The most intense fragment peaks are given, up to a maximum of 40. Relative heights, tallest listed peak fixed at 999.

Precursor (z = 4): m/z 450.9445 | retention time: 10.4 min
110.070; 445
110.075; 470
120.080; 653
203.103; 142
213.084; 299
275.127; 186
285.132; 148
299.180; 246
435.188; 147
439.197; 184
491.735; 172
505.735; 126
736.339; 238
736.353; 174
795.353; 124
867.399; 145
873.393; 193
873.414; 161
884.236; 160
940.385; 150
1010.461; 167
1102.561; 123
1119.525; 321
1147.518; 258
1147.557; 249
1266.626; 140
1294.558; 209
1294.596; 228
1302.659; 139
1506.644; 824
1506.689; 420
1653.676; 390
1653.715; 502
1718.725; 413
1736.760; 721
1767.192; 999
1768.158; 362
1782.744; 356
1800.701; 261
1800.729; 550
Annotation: b6 736.339 | b7 873.393 | b8 1010.461 | b8^2 505.735 | b9 1147.518 | b10 1294.596 | b12 1506.644 | b13 1653.715 | b4-NH3 435.188 | a9 1119.525 | Imm-H 110.070 | Imm-F 120.080
Best hit: (pyro)-QPKDFHHHHFPDM(ox)E - very likely
Modifications: cyclisation to pyroglutamate on the N-terminus and oxidation on M13; Precursor mass error: +0.8 ppm; Backbone bonds with an ion: 7 of 13; Protein match: Carboxypeptidase D (CPD, O75976); Precursor neutral mass: 1799.749 Da

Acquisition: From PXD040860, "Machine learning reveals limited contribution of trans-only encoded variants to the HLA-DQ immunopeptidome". Sample organism: Homo sapiens. Experimental condition: run type: fraction series; material: HLA-homozygous B lymphoblastoid cells; medium: RPMI with 15% fetal bovine serum and sodium pyruvate; extract: HLA-DQ-bound peptides (SPVL3 antibody affinity eluate); fraction: RP-HPLC fraction 19. The peptides were not produced by a protease digestion step. What were the spectra measured on? TripleTOF 5600.